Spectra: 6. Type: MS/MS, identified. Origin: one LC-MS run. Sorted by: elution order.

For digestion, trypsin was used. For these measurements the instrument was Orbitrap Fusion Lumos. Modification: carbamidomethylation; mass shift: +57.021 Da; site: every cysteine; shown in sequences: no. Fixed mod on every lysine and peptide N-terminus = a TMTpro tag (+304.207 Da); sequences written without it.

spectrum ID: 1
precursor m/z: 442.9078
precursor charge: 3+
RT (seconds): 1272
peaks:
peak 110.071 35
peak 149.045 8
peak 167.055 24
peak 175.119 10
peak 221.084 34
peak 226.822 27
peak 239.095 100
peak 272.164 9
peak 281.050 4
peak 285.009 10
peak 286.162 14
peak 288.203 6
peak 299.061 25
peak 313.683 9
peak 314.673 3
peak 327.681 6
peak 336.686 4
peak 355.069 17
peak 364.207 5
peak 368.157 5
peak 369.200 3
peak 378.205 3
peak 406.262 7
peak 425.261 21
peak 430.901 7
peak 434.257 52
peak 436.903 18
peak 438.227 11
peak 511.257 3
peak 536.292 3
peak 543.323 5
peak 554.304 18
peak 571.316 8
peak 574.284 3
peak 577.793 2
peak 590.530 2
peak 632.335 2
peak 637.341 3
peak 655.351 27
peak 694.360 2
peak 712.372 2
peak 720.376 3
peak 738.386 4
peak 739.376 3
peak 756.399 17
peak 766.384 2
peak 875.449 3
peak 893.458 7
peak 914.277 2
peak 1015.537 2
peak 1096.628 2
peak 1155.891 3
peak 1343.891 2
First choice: EHTTEHLR
ID confidence: 99%
Runners-up: none
Monoisotopic mass: 1325.7013 Da; Residues the ladder does not order: none
Fragment annotation: 434.257 b1+ | 110.071 Imm-H | 655.351 y5+ | 425.261 y3+ | 554.304 y4+ | 436.903 precursor-H2O+++ | 756.399 y6+ | 286.162 b2++ | 438.227 y7-H2O++ | 175.119 y1+ | 571.316 b2+ | 406.262 a1+ | 893.458 y7+ | 288.203 y2+ | 327.681 b3-H2O++ | 543.323 a2+ | 368.157 int. TEH | 738.386 y6-H2O+ | 336.686 b3++ | 875.449 y7-H2O+ | 637.341 y5-H2O+ | 536.292 y4-H2O+ | 739.376 y6-NH3+ | 378.205 b4-H2O++ | 511.257 b6-H2O++

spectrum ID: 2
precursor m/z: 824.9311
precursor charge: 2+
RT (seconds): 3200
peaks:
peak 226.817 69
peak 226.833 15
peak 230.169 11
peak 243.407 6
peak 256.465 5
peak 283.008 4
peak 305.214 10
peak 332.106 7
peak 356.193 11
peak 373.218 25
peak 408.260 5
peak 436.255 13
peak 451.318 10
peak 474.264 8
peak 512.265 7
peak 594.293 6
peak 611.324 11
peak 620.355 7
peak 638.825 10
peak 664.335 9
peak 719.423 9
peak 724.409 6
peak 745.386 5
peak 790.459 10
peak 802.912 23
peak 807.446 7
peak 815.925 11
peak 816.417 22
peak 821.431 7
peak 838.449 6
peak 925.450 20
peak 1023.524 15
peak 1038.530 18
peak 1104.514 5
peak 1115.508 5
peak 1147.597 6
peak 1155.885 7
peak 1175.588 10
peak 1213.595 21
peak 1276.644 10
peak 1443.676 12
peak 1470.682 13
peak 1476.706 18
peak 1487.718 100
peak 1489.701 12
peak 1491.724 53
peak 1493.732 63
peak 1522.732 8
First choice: MNNFNLHTPTR
ID confidence: 99%
Runners-up: none
Monoisotopic mass: 1647.8476 Da; Residues the ladder does not order: P9-R11
Fragment annotation: 373.218 y3+ | 816.417 precursor-NH3++ | 1213.595 y10+ | 925.450 b5+ | 1038.530 b6+ | 436.255 b1+ | 356.193 y3-NH3+ | 815.925 precursor-H2O++ | 611.324 y5+ | 1175.588 b7+ | 305.214 intact tag | 1276.644 b8+ | 638.825 b8++ | 664.335 b3+ | 474.264 y4+ | 821.431 y7-NH3+ | 724.409 y6+ | 1147.597 a7+ | 594.293 y5-NH3+ | 838.449 y7+ | 408.260 a1+

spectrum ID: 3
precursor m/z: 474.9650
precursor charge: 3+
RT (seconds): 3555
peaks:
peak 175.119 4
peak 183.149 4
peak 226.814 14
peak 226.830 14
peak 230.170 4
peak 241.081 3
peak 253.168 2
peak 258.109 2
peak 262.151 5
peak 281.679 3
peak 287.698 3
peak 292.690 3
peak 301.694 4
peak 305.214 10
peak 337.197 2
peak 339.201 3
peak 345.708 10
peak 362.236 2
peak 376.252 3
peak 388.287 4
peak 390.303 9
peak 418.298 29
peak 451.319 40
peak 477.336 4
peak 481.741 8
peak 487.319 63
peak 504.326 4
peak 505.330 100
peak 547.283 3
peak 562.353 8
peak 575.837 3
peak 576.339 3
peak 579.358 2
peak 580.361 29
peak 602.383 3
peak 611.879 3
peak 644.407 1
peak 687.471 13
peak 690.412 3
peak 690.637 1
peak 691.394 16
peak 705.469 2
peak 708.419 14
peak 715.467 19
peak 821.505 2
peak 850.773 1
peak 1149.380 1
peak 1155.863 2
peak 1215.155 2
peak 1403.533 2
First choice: ISPLQEK
ID confidence: 99%
Runners-up: none
Monoisotopic mass: 1421.8739 Da; Residues the ladder does not order: none
Fragment annotation: 505.330 b2+ | 487.319 b2-H2O+ | 451.319 y1+ | 418.298 b1+ | 580.361 y2+ | 715.467 b4+ | 691.394 y3-NH3+ | 708.419 y3+ | 687.471 a4+ | 305.214 intact tag | 345.708 y3-H2O++ | 390.303 a1+ | 562.353 y2-H2O+ | 477.336 a2+ | 281.679 y2-H2O++ | 339.201 int. PLQ | 690.412 y3-H2O+ | 602.383 b3+ | 258.109 int. QE | 821.505 y4+

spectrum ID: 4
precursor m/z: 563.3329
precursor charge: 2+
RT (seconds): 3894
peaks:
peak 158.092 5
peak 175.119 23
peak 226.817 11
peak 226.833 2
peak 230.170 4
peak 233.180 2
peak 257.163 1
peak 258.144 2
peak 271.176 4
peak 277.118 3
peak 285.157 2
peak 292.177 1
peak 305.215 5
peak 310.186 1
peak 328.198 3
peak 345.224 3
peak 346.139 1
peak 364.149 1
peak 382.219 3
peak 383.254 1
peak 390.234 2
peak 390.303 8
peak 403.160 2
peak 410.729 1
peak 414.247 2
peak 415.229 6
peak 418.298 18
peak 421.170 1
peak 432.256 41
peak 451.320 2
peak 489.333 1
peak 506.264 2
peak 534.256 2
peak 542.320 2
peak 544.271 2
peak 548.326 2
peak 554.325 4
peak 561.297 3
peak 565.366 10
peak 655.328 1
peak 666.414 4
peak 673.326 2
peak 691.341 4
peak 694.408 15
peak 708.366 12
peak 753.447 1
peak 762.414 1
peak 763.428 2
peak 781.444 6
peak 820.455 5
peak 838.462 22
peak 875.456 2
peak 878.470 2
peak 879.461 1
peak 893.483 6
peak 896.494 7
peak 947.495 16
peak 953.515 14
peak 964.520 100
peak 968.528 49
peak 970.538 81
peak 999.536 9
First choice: IFESGLR
ID confidence: 99%
Runners-up: none
Monoisotopic mass: 1124.6514 Da; Residues the ladder does not order: none
Fragment annotation: 432.256 y4+ | 175.119 y1+ | 838.462 b5+ | 418.298 b1+ | 694.408 b3+ | 708.366 y6+ | 565.366 b2+ | 390.303 a1+ | 415.229 y4-NH3+ | 781.444 b4+ | 158.092 y1-NH3+ | 820.455 b5-H2O+ | 305.215 intact tag | 691.341 y6-NH3+ | 666.414 a3+ | 554.325 precursor-H2O++ | 271.176 y2-NH3+ | 345.224 y3+ | 561.297 y5+ | 328.198 y3-NH3+ | 763.428 b4-H2O+ | 544.271 y5-NH3+ | 258.144 int. SGL | 414.247 y4-H2O+ | 421.170 int. FESG | 346.139 int. FES-H2O | 364.149 int. FES | 753.447 a4+

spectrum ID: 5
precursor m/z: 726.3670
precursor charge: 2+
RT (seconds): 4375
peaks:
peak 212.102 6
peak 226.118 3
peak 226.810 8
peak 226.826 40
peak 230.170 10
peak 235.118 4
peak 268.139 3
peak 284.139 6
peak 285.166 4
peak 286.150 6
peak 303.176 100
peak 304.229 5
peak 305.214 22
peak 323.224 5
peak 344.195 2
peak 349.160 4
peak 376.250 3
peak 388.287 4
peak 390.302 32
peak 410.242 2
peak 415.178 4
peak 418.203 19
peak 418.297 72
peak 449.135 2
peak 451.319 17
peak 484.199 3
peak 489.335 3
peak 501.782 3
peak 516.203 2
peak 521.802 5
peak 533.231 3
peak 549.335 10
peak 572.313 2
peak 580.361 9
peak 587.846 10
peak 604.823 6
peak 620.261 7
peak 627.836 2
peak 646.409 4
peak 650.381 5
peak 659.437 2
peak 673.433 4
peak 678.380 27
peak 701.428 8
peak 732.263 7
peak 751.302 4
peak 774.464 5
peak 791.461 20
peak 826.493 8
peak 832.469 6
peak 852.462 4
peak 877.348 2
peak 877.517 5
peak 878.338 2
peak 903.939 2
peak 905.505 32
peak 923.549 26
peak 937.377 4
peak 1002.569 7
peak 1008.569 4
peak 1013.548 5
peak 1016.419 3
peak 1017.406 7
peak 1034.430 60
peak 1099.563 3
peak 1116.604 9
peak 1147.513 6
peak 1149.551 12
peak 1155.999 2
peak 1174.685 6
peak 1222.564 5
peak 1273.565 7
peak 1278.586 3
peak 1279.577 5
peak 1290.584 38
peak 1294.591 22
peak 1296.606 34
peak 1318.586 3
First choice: LPWMSDDQR
ID confidence: 99%
Runners-up: none
Monoisotopic mass: 1450.7199 Da; Residues the ladder does not order: Q8-R9
Fragment annotation: 303.176 y2+ | 418.297 b1+ | 1034.430 y8+ | 390.302 a1+ | 305.214 intact tag | 418.203 y3+ | 1149.551 b7+ | 701.428 b3+ | 732.263 int. PWMSDD | 1017.406 y8-NH3+ | 620.261 y5+ | 286.150 y2-NH3+ | 832.469 b4+ | 284.139 int. PW | 751.302 y6+ | 285.166 y2-H2O+ | 415.178 int. PWM | 937.377 y7+ | 673.433 a3+ | 533.231 y4+ | 1016.419 y8-H2O+ | 516.203 y4-NH3+ | 449.135 int. MSDD
Probably co-isolated: IMEINPNHPVFEK (3+, m/z 726.07): 451.319 y1+ | 549.335 b2+ | 580.361 y2+ | 678.380 b3+ | 791.461 b4+ | 826.493 y4+ | 905.505 b5+ | 923.549 y5+ | 1116.604 b7+

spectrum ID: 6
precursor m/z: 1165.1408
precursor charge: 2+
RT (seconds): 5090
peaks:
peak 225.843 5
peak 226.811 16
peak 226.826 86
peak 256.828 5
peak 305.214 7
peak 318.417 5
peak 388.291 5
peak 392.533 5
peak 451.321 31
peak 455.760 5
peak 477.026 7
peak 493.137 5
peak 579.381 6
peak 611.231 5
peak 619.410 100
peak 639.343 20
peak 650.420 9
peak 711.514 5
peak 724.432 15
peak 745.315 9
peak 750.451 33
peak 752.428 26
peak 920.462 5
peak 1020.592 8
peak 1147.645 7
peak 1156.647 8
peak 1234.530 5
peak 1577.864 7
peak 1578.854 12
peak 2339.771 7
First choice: YNGIPSMEILGEAAAGK
ID confidence: 90%
Runners-up: none
Monoisotopic mass: 2328.2645 Da; Residues the ladder does not order: Y1-G3, P5-I9, L10-A13, A15-G16
Fragment annotation: 451.321 y1+ | 752.428 b4+ | 639.343 b3+ | 724.432 a4+ | 1578.854 y13+ isotope | 650.420 y4+ | 1020.592 y8+ | 1577.864 y13+ | 305.214 intact tag | 579.381 y3+